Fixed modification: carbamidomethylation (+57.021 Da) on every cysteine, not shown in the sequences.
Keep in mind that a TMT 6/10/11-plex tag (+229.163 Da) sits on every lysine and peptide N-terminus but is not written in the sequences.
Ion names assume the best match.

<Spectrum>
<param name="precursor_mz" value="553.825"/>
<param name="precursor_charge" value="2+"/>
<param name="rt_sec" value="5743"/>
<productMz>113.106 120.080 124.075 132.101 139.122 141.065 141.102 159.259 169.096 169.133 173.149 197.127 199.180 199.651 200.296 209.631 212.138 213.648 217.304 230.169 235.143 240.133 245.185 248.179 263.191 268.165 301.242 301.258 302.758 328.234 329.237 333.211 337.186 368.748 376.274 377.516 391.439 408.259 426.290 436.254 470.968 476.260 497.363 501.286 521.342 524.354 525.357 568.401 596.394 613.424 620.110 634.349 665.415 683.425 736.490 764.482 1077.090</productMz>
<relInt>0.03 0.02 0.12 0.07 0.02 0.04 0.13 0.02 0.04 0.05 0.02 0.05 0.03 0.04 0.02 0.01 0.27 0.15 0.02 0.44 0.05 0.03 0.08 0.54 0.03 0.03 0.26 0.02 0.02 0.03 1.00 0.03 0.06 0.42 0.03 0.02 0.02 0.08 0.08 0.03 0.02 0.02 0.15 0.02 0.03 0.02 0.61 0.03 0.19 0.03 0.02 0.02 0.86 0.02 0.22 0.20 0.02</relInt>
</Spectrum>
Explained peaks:
y1 +I: 132.10
y2 +L: 245.19
b1 +V: 329.24
b2 +P: 426.29
b3 +V: 525.36
b4 +A: 596.39
b5-H3PO4: 665.42
b6-H3PO4: 764.48
a1: 301.24
a3: 497.36
a4: 568.40
int PV-CO: 169.13
int PV: 197.13
int PVA: 268.17
whole tag: 230.17
Best candidate: VPVAS[Phospho]VLI
Match probability: 0.50
Close rivals: VPVAS[Phospho]VLL (0.50)
The sequence fits with Ile and with Leu.
Precursor neutral mass: 1105.635 Da

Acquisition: In terms of species, the sample is from Homo sapiens. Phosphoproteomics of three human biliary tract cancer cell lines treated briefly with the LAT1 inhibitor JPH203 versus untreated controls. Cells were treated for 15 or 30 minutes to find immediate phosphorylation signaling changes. Tryptic phosphopeptides enriched by Fe(III)-IMAC, TMT 10-plex labeled, mixed, high pH C18 fractionated; nano LC-MS/MS on Q Exactive, MS2-based TMT quantitation. Experimental condition: material: biliary tract cancer cells; strain: KKU-100; time: 15 min; extract: Fe(III)-IMAC phosphopeptide enrichment. Enzymatic digestion was performed using trypsin. The instrument was Q Exactive.